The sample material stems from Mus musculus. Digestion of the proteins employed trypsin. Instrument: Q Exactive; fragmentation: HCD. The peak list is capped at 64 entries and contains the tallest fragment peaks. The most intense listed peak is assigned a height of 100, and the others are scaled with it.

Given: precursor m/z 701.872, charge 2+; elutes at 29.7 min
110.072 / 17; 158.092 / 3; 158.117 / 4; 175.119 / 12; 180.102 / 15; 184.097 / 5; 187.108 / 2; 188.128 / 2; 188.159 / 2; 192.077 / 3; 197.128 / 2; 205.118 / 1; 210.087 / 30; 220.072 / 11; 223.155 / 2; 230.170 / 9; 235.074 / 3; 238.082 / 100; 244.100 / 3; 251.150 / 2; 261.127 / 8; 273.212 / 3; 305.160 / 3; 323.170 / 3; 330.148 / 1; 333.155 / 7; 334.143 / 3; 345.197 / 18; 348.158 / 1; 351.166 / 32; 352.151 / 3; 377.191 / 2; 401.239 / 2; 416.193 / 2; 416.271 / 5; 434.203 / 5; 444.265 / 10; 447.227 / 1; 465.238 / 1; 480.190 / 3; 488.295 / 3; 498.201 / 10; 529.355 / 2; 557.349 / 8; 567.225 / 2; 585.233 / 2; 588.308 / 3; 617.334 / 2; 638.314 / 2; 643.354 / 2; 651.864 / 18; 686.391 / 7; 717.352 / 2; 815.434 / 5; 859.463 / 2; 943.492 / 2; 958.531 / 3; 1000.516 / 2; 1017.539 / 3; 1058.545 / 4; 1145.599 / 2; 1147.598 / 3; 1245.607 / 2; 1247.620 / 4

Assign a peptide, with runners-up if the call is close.
(+229.16)-DVIEEQGK(+100.02)R
Assignment confidence: 90%

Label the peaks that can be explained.
345.197 b1
175.119 y1
444.265 b2
230.170 tag ion
557.349 b3
686.391 b4
815.434 b5
416.271 a2
1058.545 y8
588.308 y4
158.092 y1-NH3
1000.516 b7
943.492 b6
717.352 y5
529.355 a3